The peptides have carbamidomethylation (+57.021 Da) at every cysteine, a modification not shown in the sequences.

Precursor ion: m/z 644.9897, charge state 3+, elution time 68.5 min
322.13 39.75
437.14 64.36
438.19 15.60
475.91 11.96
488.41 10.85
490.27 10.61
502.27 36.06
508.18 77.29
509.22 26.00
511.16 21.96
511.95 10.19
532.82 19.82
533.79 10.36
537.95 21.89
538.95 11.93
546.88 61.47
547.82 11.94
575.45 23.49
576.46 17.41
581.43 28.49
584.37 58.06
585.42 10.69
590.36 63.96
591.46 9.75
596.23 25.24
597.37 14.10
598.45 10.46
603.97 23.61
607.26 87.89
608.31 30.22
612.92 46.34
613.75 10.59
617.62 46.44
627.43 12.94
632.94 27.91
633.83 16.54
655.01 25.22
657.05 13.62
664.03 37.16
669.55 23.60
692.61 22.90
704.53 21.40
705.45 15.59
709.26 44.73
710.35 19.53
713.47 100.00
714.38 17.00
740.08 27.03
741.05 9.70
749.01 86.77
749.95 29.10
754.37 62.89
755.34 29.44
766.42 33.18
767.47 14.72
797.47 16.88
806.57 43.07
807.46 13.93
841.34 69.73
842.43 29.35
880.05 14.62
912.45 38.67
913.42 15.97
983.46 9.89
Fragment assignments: y2 +FR (322.13), y3 +D (437.14), y4 +A (508.18), y5 +V (607.26), y6 +F (754.37), y7 +S (841.34), y8 +A (912.45), y9 +A (983.46), y11++ +PS (584.37), y12++ +G (612.92), y13++ +I (669.55), b6 (596.23), b7 +I (709.26), b8 +G (766.42), b10++ +PS (475.91), b11++ +A (511.16), b12++ +A (546.88), b13++ +S (590.36), b14++ +F (664.03), b15++ +V (713.47), b16++ +A (749.01), b17++ +D (806.57), b18++ +F (880.05), b13-H2O++ (581.43), y3 M+1 (438.19), y4 M+1 (509.22), y5 M+1 (608.31), b7 M+1 (710.35), y6 M+1 (755.34), b8 M+1 (767.47), y7 M+1 (842.43), y8 M+1 (913.42)
Proposed peptides:
- SHNSGIIGPSAASFVADFR (0.99)
Elemental formula: C85H129N25O27 | Error: -0.9 ppm | Explained intensity: 70% | Bonds covered: 12 of 18 | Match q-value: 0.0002 | Measured neutral mass: 1931.947 Da

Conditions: Digestion was done with trypsin. The mass spectrometer used was LTQ Orbitrap Elite, with CID as the fragmentation method. Fragment m/z values are accurate only to about 0.5.